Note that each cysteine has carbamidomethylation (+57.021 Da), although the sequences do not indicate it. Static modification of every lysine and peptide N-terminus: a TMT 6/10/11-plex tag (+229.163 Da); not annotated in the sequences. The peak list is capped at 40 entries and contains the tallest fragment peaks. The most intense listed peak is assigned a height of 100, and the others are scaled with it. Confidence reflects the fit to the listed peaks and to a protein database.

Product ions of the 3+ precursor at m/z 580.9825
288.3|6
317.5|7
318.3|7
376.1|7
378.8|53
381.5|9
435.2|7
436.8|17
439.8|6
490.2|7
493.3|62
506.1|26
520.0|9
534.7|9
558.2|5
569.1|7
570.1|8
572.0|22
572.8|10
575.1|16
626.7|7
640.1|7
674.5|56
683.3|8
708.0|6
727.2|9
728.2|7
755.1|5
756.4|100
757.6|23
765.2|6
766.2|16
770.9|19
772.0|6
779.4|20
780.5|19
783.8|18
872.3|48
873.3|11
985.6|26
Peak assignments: y2 at 288.3; y6^2 at 378.8; y7^2 at 435.2; b7^2 at 436.8; b8^2 or y8^2 at 493.3; parent-H2O^3 at 575.1; b5-NH3 at 683.3; y6 at 756.4; b13^2 at 783.8; b7 at 872.3; b7 isotope at 873.3; b8 at 985.6
ID: GINEGGDLPEELLR
Match confidence: 90%
Other possibilities: none close
PTMs: only the fixed ones
Molecular formula: C72[13C]4H126N19[15N]O26
Calculated mass: 1739.9257 Da
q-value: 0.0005
Measured neutral mass: 1739.926 Da
Order taken from the database: G1-D7, P9-L12

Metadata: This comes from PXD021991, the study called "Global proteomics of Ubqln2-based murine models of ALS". Organisms in this study: Homo sapiens and Mus musculus. Protein digestion was performed with trypsin. Frag. method: CID. The fragment scans are low resolution (about ±0.5 m/z).